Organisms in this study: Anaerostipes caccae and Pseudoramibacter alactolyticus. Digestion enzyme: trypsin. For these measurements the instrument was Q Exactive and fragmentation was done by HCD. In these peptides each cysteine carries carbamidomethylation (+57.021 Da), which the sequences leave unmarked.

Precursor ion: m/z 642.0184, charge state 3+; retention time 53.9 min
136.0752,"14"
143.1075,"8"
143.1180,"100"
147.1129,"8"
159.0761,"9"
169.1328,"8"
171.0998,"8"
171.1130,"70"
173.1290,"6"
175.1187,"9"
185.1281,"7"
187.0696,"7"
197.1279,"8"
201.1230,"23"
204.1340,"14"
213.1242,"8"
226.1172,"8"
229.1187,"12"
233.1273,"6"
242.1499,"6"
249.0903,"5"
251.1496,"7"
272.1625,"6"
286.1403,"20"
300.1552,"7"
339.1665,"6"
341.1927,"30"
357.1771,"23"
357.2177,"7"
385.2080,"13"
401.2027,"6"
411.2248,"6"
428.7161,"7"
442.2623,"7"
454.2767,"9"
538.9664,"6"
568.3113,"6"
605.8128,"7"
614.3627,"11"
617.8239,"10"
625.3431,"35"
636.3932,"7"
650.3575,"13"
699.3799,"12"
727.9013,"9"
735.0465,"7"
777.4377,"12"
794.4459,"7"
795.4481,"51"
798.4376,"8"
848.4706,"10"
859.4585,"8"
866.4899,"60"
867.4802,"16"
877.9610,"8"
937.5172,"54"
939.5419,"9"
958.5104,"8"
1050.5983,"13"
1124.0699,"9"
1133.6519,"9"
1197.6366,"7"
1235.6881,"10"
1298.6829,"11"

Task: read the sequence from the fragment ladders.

For the precursor at m/z 642.0184 in charge state 3+, the neutral mass is 1923.033 Da.

Reading the y ions from the C-terminus, with water plus a proton (19.018) as the start:
y1 147.1129: +128.0951 = K
y2 204.1340: +57.0211 = G
y3 341.1927: +137.0587 = H
y4 454.2767: +113.0840 = L/I
y5 568.3113: +114.0346 = N
y6 625.3431: +57.0318 = G
y8 795.4481: +170.1050 = a gap that may be A + V, or G + L/I (this step gives no order)
y9 866.4899: +71.0418 = A
y10 937.5172: +71.0273 = A
y11 1050.5983: +113.0811 = L/I
y12 1197.6366: +147.0383 = M(+15.99)
y13 1298.6829: +101.0463 = T
Subtracting the last y ion from MH+: 625.36 = an unresolved gap

b ladder as read from the N-terminus, with a proton (1.007) as the base:
b2 171.1130: +170.1057 = a gap that may be A + V, or G + L/I (this step gives no order)
b3 242.1499: +71.0369 = A
b4 357.1771: +115.0272 = D

Given the precursor mass, the b ion at 357.1771 and the y ion at 1298.6829 break bonds that are 269.19 apart: a gap that may be L/I + R (this step gives no order)

Putting the steps together: (170.1057 Da)AD(269.19 Da)TM[+15.9949]LAA(170.1050 Da)GNLHGK. This is not a full sequence. Read L as L or I.

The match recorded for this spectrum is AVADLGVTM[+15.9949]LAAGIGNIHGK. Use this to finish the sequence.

Gap 170.1057 -> AV (170.106)
Gap 269.19 -> LGV (269.174)
Gap 170.1050 -> GI (170.106)
Calculated mass 1923.025 Da; observed 1923.033 Da.

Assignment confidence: very strong, 99%
Annotation: 143.1180 = a(2), 147.1129 = y(1), 159.0761 = internal-AD-28, 171.0998 = y(3)(2+), 171.1130 = b(2), 173.1290 = internal-VT-28, 185.1281 = internal-LA, 187.0696 = internal-AD, 201.1230 = internal-VT, 204.1340 = y(2), 229.1187 = internal-DL, 242.1499 = b(3), 249.0903 = internal-TM[+15.9949], 251.1496 = internal-IH, 286.1403 = internal-VAD, 300.1552 = internal-ADL, 339.1665 = b(4)-18, 341.1927 = y(3), 357.1771 = b(4), 385.2080 = internal-DLGV, 454.2767 = y(4), 568.3113 = y(5), 625.3431 = y(6), 699.3799 = y(14)(2+), 727.9013 = y(15)(2+), 795.4481 = y(8), 866.4899 = y(9), 937.5172 = y(10), 1050.5983 = y(11), 1197.6366 = y(12), 1298.6829 = y(13)